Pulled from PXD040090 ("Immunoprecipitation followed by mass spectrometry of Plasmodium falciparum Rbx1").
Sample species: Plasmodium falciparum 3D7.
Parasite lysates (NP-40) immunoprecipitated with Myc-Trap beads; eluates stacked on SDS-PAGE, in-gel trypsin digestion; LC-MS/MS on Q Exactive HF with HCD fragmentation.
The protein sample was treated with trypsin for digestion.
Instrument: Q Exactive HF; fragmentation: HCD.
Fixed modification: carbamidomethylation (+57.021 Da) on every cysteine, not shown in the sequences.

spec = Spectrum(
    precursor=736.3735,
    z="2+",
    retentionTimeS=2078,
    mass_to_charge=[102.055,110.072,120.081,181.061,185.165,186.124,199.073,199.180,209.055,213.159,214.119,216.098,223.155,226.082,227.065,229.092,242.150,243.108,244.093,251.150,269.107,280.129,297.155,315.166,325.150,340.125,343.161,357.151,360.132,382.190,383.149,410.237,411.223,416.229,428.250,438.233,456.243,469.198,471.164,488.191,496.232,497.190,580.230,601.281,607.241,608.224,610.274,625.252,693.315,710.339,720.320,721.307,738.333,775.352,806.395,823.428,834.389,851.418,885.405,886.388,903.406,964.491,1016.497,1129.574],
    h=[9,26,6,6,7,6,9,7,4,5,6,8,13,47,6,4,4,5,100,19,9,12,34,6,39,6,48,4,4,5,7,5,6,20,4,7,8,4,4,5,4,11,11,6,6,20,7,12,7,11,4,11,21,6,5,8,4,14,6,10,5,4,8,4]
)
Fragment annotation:
- 416.23: y3
- 775.35: y6
- 903.41: y7
- 1016.50: y8
- 1129.57: y9
- 244.09: b2
- 343.16: b3
- 456.24: b4
- 886.39: y7-NH3
- 226.08: b2-H2O
- 227.07: b2-NH3
- 325.15: b3-H2O
- 438.23: b4-H2O
- 102.06: a1
- 216.10: a2
- 315.17: a3
- 428.25: a4
- 185.17: int(VL-CO)
- 186.12: int(NV-CO)
- 213.16: int(VL)
- 214.12: int(NV)
- 223.16: int(HI-CO)
- 229.09: int(NN)
- 242.15: int(IQ)
- 243.11: int(QN)
- 251.15: int(HI)
- 269.11: int(MH)
- 357.15: int(QNN)
- 360.13: int(NNM)
- 382.19: int(MHI)
- 383.15: int(NMH)
- 488.19: int(QNNM)
- 496.23: int(NMHI)
- 497.19: int(NNMH)
- 110.07: immonium H
- 120.08: immonium F
Peptide: ENVLIQNNMHIF
Reliability: 0.99
PTMs: none
Calculated monoisotopic mass: 1470.7289 Da
Precursor mass error: +2.4 ppm
Bonds covered: 6 of 11
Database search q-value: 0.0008
Source protein: Serine/threonine protein kinase VPS15, putative (PF3D7_0823000, Q8IB64)
Observed mass: 1470.732 Da
Cleavage: one end was not made by the enzyme
Order taken from the database: E1-N2, N7-M9, H10-F12